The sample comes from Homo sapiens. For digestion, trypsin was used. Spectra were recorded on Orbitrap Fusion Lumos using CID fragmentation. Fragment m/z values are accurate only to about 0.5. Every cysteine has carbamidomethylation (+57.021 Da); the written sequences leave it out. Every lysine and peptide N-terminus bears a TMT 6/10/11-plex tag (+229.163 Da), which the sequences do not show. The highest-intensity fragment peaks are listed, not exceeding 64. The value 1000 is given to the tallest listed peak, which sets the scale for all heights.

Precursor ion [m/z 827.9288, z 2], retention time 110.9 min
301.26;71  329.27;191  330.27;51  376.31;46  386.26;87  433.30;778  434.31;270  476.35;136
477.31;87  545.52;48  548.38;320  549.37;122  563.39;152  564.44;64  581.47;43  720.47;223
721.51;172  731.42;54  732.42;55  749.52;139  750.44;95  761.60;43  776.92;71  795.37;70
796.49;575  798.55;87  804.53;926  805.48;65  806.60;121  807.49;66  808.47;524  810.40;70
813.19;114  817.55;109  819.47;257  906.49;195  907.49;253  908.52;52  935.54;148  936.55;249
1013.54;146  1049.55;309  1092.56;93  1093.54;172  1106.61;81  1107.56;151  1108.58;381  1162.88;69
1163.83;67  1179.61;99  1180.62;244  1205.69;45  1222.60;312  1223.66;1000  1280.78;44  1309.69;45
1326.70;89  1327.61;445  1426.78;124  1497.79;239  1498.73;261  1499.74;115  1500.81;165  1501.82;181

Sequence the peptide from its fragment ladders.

Given a precursor m/z of 827.9288 and a charge of 2+, the neutral mass equals 1653.843 Da.

Starting from water plus a proton (19.018), the y series reads from the C-terminus:
y1 376.31: +357.29 = K(+229.16)
y2 433.30: +56.99 = G
y3 548.38: +115.08 = D
y5 720.47: +172.09 = a gap (could be A + T, or D + G, in either order)
y(n) 906.49: +186.02 = a gap (could be W, or A + D, or E + G, or S + V, in either order)
y(n) 1092.56: +186.07 = W
y(n) 1179.61: +87.05 = S
y(n) 1326.70: +147.09 = F
Between the last y ion and the whole peptide (MH+): 328.15 = V with the terminal +229.16

Reading from the N-terminal end, the b series starts at a proton (1.007):
b1 329.27: +328.26 = V with the terminal +229.16
b2 476.35: +147.08 = F
b3 563.39: +87.04 = S
b4 749.52: +186.13 = W
b5 806.60: +57.08 = G
b6 935.54: +128.94 = E
b8 1107.56: +172.02 = a gap (could be A + T, or D + G, in either order)
b9 1222.60: +115.04 = D
What is left from the last b ion to MH+ less water: 414.24 = a gap (could be G + K(+229.16), in either order)

Partial sequence: VFSWGE[172.02]DGK.

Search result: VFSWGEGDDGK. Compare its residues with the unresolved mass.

GD accounts for the 172.02 gap (calc. 172.048).
The peptide's calculated mass is 1653.840 Da.

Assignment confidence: almost certain, 99%
Fragment annotation: 376.31 -> y_1 | 433.30 -> y_2 | 548.38 -> y_3 | 720.47 -> y_5 | 906.49 -> y_7 | 1092.56 -> y_8 | 1179.61 -> y_9 | 1326.70 -> y_10 | 329.27 -> b_1 | 476.35 -> b_2 | 563.39 -> b_3 | 749.52 -> b_4 | 806.60 -> b_5 | 935.54 -> b_6 | 1107.56 -> b_8 | 1222.60 -> b_9 | 581.47 -> y_9-H2O++ | 1309.69 -> y_10-NH3 | 545.52 -> b_3-H2O | 731.42 -> b_4-H2O | 732.42 -> b_4-NH3 | 301.26 -> a_1 | 907.49 -> a_6 | 434.31 -> y_2 M+1 | 549.37 -> y_3 M+1 | 564.44 -> b_3 M+1 | 807.49 -> b_5 M+1